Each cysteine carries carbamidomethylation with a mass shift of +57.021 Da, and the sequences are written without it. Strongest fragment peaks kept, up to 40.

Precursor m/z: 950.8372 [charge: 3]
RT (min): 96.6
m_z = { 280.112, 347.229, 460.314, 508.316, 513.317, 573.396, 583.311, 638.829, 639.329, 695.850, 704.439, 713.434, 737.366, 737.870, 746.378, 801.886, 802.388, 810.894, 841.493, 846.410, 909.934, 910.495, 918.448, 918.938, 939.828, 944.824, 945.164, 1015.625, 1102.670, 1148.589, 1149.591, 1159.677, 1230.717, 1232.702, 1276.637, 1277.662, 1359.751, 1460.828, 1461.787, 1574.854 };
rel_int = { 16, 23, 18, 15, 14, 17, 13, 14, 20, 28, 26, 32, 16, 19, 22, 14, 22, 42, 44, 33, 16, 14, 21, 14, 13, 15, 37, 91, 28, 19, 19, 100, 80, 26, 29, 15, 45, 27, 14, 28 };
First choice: KRVESIQCFQNTEAGSPTIMLLSLK [0.99]
Modifications: only the fixed ones
Molecular formula: C123H208N34O39S2
Calculated monoisotopic mass: 2849.4779 Da
Mass error: +4.1 ppm
Intensity explained: 86%
Bonds covered: 15 of 24
Species: Homo sapiens
Stretches of unproven order: K1-E4, S5-I6, C8-F9, P17-I19, S23-K25
Explained peaks:
347.229 → y3
460.314 → y4
508.316 → y9++
513.317 → b4
573.396 → y5
638.829 → b10++
639.329 → b10++ iso1
695.850 → b11++
704.439 → y6
713.434 → b6
737.366 → b12-H2O++
737.870 → b12-NH3++
746.378 → b12++
801.886 → b13-H2O++
802.388 → b13-NH3++
810.894 → b13++
841.493 → b7
846.410 → b14++
909.934 → b16-NH3++
918.448 → b16++
944.824 → precursor-H2O+++
945.164 → precursor-NH3+++
1015.625 → y9
1102.670 → y10
1148.589 → b9
1149.591 → b9 iso1
1159.677 → y11
1230.717 → y12
1276.637 → b10
1359.751 → y13
1574.854 → y15

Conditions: Organism of origin: Homo sapiens. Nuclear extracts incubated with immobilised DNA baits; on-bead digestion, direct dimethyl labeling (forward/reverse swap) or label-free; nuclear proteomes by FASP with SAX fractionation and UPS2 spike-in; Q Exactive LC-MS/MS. The sample: treatment: SP1 motif DNA; method: label-free; reduction/alkylation: DTT and iodoacetamide. The enzyme used for digestion was trypsin. Fragmentation mode: HCD.